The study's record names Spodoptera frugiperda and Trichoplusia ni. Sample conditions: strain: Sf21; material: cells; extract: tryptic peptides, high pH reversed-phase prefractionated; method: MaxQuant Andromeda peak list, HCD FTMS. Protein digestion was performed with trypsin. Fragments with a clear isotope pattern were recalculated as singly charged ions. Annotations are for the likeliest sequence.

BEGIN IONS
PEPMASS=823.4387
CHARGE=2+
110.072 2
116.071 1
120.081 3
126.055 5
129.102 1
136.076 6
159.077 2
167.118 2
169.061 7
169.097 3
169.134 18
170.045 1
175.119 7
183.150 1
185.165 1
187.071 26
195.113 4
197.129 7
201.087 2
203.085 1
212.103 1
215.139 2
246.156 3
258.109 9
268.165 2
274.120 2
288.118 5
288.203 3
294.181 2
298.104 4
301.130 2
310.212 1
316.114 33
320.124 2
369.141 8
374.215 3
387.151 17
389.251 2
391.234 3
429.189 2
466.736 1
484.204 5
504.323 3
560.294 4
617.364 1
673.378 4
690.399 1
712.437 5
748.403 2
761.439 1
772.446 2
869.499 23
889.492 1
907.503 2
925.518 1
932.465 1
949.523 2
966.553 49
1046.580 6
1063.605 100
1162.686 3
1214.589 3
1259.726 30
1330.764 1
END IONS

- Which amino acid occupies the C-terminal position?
  Arginine [R].

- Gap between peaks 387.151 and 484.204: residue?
  Peak-to-peak difference 97.053; matches proline (P), residue mass 97.053.

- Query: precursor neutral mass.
  In daltons, 1644.863, from (m/z − 1.00728) × 2.

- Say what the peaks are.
  175.119 [y1 +R] | 374.215 [y3 +AQ] | 560.294 [y4 +W] | 673.378 [y5 +L] | 772.446 [y6 +V] | 869.499 [y7 +P] | 966.553 [y8 +P] | 1063.605 [y9 +P] | 1259.726 [y11 +PV] | 1330.764 [y12 +A] | 187.071 [b2 +[Acetyl]-SG] | 316.114 [b3 +E] | 387.151 [b4 +A] | 484.204 [b5 +P] | 949.523 [y8-NH3] | 1046.580 [y9-NH3] | 169.061 [b2-H2O] | 298.104 [b3-H2O] | 369.141 [b4-H2O] | 159.077 [a2] | 288.118 [a3] | 167.118 [internal-PP-CO] | 169.097 [internal-AP] | 169.134 [internal-PV-CO] | 195.113 [internal-PP] | 197.129 [internal-PV] | 201.087 [internal-EA] | 258.109 [internal-GEA] | 268.165 [internal-APV] | 294.181 [internal-PVP] | 310.212 [internal-PVL] | 391.234 [internal-PVPP] | 690.399 [internal-PPPVLW]

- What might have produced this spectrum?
  [Acetyl]-SGEAPVPPPVLWAQR
Certainty: almost certain

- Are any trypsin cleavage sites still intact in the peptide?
  No, none.

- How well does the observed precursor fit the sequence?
  By calculation the m/z is 823.4385, which means an error of +0.3 ppm.